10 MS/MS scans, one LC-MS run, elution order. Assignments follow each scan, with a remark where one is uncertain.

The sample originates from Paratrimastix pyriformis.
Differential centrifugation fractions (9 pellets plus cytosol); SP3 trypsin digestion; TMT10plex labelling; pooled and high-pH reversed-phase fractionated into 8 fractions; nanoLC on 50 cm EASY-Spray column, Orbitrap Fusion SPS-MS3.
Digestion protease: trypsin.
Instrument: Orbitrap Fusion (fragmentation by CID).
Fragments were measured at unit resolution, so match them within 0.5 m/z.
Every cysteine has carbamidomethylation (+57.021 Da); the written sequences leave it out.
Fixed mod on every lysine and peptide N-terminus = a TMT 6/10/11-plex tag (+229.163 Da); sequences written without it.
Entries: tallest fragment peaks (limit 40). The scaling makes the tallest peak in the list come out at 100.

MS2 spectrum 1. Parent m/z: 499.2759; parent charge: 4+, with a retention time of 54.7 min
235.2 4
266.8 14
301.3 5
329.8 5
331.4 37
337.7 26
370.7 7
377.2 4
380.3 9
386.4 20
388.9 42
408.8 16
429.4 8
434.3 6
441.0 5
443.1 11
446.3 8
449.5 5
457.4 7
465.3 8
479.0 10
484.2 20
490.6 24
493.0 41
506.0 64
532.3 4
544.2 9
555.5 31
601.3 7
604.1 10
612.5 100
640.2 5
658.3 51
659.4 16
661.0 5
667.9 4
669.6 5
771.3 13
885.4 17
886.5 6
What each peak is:
y2 +KR	532.3
y2++	266.8
y3++ +E	331.4
y4++ +N(+0.98)	388.9
y5++ +H	457.4
y6++ +P	506.0
y7++ +V	555.5
y8++ +N	612.5
y8+++	408.8
y10+++ +GL	465.3
b3 +GAA	429.4
b4 +D	544.2
b5 +G	601.3
b6 +G	658.3
b7 +L	771.3
b7++	386.4
b8 +N	885.4
b8++	443.1
b9++ +V	493.0
b6-H2O	640.2
b7-H2O++	377.2
b8-H2O++	434.3
b6 isotope	659.4
b8 isotope	886.5
Peptide: GAADGGLNVPHN(+0.98)EKR
Conf.: 0.98
Precursor error: -0.1 ppm | Backbone bonds with an ion: 11 of 14 | Neutral mass: 1993.074 Da

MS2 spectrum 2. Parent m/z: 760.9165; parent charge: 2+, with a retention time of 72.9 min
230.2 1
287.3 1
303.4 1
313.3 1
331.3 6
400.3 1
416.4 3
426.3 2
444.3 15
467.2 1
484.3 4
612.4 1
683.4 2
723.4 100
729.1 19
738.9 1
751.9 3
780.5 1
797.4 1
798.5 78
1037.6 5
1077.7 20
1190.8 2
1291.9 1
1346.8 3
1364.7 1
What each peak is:
y4	484.3
y7 +PAA	723.4
y11	1077.7
y12 +I	1190.8
b1 +T	331.3
b2 +I	444.3
b4 +PA	612.4
b5 +A	683.4
b6 +D	798.5
b9 +PAA	1037.6
b12 +PPD	1346.8
b2-H2O	426.3
b6-H2O	780.5
a2	416.4
precursor-H2O++	751.9
Peptide: TIPAADPAAPPDR
Conf.: 0.99
Precursor error: -0.9 ppm | Backbone bonds with an ion: 7 of 12 | Neutral mass: 1519.818 Da

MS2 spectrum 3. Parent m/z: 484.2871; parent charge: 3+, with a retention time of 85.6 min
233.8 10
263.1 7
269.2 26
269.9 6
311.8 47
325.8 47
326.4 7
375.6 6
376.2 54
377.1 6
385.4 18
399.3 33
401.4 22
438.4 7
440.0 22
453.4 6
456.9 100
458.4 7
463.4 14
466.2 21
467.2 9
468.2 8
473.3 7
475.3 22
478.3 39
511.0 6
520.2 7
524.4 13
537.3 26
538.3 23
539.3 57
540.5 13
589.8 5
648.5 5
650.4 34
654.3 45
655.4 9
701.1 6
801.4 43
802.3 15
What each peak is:
y1 +K	376.2
y2 +Y	539.3
y3 +N(+0.98)	654.3
y4 +F	801.4
y4++	401.4
b2 +VH	466.2
b2++	233.8
b3 +A	537.3
b3++	269.2
b4 +I	650.4
b4++	325.8
b5++ +F	399.3
b6++ +N(+0.98)	456.9
a2	438.4
precursor-H2O+++	478.3
y1 isotope	377.1
b2 isotope	467.2
y3 isotope	655.4
y4 isotope	802.3
Peptide: VHAIFN(+0.98)YK
Conf.: 0.99
Precursor error: +0.6 ppm | Backbone bonds with an ion: 6 of 7 | Neutral mass: 1449.839 Da

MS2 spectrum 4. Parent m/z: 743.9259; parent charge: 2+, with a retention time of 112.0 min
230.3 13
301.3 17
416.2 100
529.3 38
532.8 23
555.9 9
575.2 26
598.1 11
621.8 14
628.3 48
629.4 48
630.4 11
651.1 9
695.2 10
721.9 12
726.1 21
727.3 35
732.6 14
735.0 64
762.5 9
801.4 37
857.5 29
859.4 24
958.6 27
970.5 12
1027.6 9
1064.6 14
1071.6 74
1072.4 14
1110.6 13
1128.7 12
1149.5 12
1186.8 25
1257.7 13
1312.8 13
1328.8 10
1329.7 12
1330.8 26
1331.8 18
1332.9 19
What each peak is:
y8	859.4
y9 +V	958.6
y10 +L	1071.6
y11 +D	1186.8
b1 +A	301.3
b2 +D	416.2
b3 +L	529.3
b4 +V	628.3
b6 +NN(+0.98)	857.5
b7 +L	970.5
b8 +G	1027.6
b9 +T	1128.7
b11 +IA	1312.8
b9-H2O	1110.6
precursor-H2O++	735.0
Peptide: ADLVNN(+0.98)LGTIAR
Conf.: 0.75
Not ruled out: ADLVN(+0.98)NLGTIAR (0.20)
Neutral mass: 1485.837 Da

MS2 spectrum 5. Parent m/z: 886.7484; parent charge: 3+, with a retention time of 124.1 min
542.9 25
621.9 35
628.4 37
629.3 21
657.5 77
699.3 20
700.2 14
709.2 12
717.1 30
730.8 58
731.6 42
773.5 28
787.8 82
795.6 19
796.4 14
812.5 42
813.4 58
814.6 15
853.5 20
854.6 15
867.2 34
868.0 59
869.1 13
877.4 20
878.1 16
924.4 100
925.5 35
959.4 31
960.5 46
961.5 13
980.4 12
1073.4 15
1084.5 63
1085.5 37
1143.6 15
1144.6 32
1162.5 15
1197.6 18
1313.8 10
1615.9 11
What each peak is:
y5	699.3
y7 +PQ	924.4
y8 +C	1084.5
y8++	542.9
y9 +L	1197.6
b8++	621.9
b9 +A	1313.8
b9++	657.5
b10++ +F	730.8
b11++ +L	787.8
b12++ +C	867.2
b14++ +PQ	980.4
b17++ +CGF	1162.5
y14-H2O++	877.4
y7 isotope	925.5
y8 isotope	1085.5
Peptide: HINYEQLDAFLCPQCGFCR with an M+1 precursor
Conf.: 0.90
Backbone bonds with an ion: 7 of 18 | Neutral mass: 2657.223 Da (M+1 peak)

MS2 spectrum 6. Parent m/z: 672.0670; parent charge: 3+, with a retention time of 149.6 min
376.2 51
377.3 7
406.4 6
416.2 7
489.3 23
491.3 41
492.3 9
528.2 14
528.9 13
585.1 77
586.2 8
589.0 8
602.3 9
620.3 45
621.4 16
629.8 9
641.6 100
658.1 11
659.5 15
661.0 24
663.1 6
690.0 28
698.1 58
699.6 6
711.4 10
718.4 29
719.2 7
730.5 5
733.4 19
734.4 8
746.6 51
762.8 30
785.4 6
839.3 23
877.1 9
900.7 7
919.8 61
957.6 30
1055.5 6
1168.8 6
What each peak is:
y1 +K	376.2
y2 +D	491.3
y3 +E	620.3
y4 +L	733.4
b4	699.6
b7 +N(+0.98)QI	1055.5
b8 +L	1168.8
b8++	585.1
b9++ +I	641.6
b10++ +L	698.1
b11++ +E	762.8
y3-H2O	602.3
b7++ or y7-H2O++	528.2
y1 isotope	377.3
y2 isotope	492.3
y3 isotope	621.4
y4 isotope	734.4
Peptide: IDQIN(+0.98)QILILEDK
Conf.: 0.50
Not ruled out: IDQINQ(+0.98)ILILEDK (0.45)
Neutral mass: 2013.179 Da

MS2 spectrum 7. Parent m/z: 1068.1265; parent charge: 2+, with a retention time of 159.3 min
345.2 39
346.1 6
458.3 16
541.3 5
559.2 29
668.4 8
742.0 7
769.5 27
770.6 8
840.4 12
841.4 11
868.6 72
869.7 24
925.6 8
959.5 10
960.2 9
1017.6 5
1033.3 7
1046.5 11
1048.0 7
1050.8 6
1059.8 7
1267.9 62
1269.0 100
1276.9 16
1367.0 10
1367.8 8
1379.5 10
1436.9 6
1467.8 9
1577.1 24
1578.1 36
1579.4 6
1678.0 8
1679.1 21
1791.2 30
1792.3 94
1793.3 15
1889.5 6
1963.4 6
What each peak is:
y6	668.4
y11	1267.9
y12 +V	1367.0
y14 +PL	1577.1
b3 +N(+0.98)IT	559.2
b5 +PL	769.5
b6 +V	868.6
b11	1467.8
b3-H2O	541.3
a6	840.4
b1 or y3	345.2
y4 or b2	458.3
y15 or b13	1678.0
y16 or b14	1791.2
b5 isotope	770.6
b6 isotope	869.7
y12 isotope	1367.8
Peptide: N(+0.98)ITPLVPSWTQPIIIGR
Conf.: 0.55
Neutral mass: 2134.238 Da

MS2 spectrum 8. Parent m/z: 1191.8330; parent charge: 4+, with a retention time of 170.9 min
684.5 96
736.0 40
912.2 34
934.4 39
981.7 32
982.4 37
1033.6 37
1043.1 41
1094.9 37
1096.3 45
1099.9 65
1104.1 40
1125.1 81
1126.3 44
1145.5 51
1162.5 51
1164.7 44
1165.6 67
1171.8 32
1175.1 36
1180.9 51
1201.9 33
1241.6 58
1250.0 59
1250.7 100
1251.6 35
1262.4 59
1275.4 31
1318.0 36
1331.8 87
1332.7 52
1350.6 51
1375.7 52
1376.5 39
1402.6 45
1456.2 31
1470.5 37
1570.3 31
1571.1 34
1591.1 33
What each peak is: none
Peptide: none found
Neutral mass: 4763.303 Da

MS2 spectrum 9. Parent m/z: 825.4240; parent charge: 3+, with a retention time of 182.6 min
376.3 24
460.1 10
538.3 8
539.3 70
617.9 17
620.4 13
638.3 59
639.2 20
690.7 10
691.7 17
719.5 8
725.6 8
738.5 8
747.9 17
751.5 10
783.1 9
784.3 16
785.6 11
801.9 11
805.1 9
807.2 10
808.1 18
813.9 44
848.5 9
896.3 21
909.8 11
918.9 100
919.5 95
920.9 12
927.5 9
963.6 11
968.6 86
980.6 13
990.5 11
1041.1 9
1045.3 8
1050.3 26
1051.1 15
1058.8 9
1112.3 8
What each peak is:
y1 +K	376.3
y2 +Y	539.3
y3 +V	638.3
y4 +I	751.5
y6 +N(+0.98)N	980.6
y12++	813.9
b5	719.5
b8 +EAA	990.5
b10++ +ED	617.9
b11++ +F	691.7
b12++ +L	747.9
b15++ +N(+0.98)NI	918.9
b16++ +V	968.6
b17++ +Y	1050.3
y3-H2O	620.4
y6-NH3	963.6
y7-H2O++	538.3
b17-H2O++	1041.1
b6 or y5-NH3	848.5
y3 isotope	639.2
Peptide: ADAMTEAAEDFLN(+0.98)NIVYK
Conf.: 0.55
Not ruled out: ADAMTEAAEDFLNN(+0.98)IVYK (0.30)
Neutral mass: 2473.250 Da

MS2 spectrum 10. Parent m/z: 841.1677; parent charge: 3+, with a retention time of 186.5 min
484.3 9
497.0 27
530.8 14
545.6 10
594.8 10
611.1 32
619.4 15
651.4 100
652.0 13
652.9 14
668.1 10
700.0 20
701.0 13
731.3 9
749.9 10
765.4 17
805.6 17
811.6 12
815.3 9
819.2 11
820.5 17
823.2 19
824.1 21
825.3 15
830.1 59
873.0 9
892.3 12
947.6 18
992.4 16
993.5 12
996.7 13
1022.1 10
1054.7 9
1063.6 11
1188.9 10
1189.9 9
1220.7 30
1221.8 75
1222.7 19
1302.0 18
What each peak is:
y7++	497.0
y9 +PM	1220.7
y9++	611.1
y11++ +QL	731.3
b3 +YLL	619.4
b7	947.6
b9++ +LQ	594.8
b10++ +L	651.4
b11++ +P	700.0
b12++ or y5-NH3	765.4
Peptide: YLLSIGALQLPMPLSAFTK
Conf.: 0.90
Precursor error: +0.7 ppm | Backbone bonds with an ion: 7 of 18 | Neutral mass: 2520.481 Da